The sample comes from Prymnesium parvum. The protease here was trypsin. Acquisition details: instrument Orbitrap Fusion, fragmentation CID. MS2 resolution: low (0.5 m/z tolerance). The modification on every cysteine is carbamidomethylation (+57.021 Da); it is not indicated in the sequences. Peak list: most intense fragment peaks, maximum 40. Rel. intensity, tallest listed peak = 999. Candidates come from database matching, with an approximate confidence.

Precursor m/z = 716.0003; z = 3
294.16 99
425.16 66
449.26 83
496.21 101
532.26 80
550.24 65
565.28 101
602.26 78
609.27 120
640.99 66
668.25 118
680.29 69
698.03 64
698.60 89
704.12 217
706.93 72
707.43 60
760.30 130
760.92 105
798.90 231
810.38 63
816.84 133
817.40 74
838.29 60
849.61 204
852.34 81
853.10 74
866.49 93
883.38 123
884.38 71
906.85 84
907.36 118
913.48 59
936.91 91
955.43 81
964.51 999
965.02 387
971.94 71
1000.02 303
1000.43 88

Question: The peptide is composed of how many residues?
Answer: Residue count: 19.

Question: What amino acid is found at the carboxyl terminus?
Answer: K = lysine.

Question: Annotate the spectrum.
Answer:
y2+ +FK	294.16
y5+ +GVD	565.28
y8+ +STI	866.49
y11++ +SHI	602.26
y14++ +YTE	798.90
y15++ +T	849.61
y16++ +D	907.36
y17++ +D	964.51
y18++ +A	1000.02
b4+	449.26
b5+ +T	550.24
b11++	640.99
y17-H2O++	955.43
b5-H2O+	532.26

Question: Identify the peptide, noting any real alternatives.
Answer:
1. FADDTYTESHISTIGVDFK (very high)

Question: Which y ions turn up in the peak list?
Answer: y2, y5, y8, y11, y14, y15, y16, y17 and y18.

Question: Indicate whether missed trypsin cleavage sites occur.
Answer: There are none.

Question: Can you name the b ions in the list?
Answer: b4, b5 and b11.